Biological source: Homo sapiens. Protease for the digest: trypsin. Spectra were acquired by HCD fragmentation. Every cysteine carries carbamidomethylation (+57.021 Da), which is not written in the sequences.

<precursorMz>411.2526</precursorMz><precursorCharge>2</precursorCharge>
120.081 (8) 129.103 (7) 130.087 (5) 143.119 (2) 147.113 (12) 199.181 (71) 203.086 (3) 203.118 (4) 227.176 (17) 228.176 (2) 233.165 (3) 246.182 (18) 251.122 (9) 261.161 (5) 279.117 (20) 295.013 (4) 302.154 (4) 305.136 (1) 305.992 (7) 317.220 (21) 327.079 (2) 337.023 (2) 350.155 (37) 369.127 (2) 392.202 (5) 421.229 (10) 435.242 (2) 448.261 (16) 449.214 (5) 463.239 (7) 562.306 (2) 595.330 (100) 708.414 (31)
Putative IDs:
1. LLFMAVK | secure, 99%
Molecular formula: C40H68N8O8S
Monoisotopic mass: 820.4881 Da
Cleavages seen: 6 of 6
Organism: Homo sapiens
Identified fragments: F immonium = 120.08 | y1-H2O = 129.10 | y1-NH3 = 130.09 | y1 = 147.11 | a2 = 199.18 | internal MA = 203.09 | b2 = 227.18 | internal LF-CO = 233.17 | y2 = 246.18 | internal FM-CO = 251.12 | internal LF = 261.16 | internal FM = 279.12 | internal MAV = 302.15 | y3 = 317.22 | internal FMA = 350.16 | internal LFM = 392.20 | y4 = 448.26 | internal LFMA = 463.24 | y5 = 595.33 | y6 = 708.41